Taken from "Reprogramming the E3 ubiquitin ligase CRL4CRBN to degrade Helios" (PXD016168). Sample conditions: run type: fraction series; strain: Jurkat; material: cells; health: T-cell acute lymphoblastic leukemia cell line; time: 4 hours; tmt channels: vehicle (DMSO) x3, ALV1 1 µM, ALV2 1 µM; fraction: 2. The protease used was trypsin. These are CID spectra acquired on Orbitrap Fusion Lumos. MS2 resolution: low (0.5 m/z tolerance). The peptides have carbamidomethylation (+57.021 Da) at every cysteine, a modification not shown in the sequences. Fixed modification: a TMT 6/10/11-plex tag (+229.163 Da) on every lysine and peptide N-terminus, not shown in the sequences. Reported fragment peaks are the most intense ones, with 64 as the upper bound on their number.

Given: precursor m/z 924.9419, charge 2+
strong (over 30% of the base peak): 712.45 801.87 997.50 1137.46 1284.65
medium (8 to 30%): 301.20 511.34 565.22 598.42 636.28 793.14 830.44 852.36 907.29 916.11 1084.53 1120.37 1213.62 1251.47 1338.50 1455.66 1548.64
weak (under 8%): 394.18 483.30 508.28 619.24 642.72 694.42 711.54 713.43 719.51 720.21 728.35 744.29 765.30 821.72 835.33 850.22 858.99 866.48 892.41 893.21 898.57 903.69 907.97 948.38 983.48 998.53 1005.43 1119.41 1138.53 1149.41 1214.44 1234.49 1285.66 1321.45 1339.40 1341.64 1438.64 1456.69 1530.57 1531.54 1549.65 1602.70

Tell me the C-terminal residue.
N, that is, asparagine.

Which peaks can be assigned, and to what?
301.20,b1
394.18,y4
483.30,a3
508.28,y5
511.34,b3
565.22,y6
598.42,b4
619.24,y7-NH3
636.28,y7
694.42,b5-H2O
712.45,b5
713.43,b5 M+1
765.30,y8
835.33,y9-NH3
852.36,y9
866.48,b7
916.11,prec-H2O++
983.48,y10
997.50,b8
998.53,b8 M+1
1084.53,b9
1119.41,y12-H2O
1120.37,y12-NH3
1137.46,y12
1138.53,y12 M+1
1213.62,b10
1214.44,b10 M+1
1234.49,y13-NH3
1251.47,y13
1284.65,b11
1285.66,b11 M+1
1321.45,y14-NH3
1338.50,y14
1339.40,y14 M+1
1341.64,b12
1438.64,b13-NH3
1455.66,b13
1456.69,b13 M+1
1548.64,y16
1549.65,y16 M+1
1602.70,b14

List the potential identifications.
APISNPGMSEAGNFGGN
Assignment confidence: near certain, 99%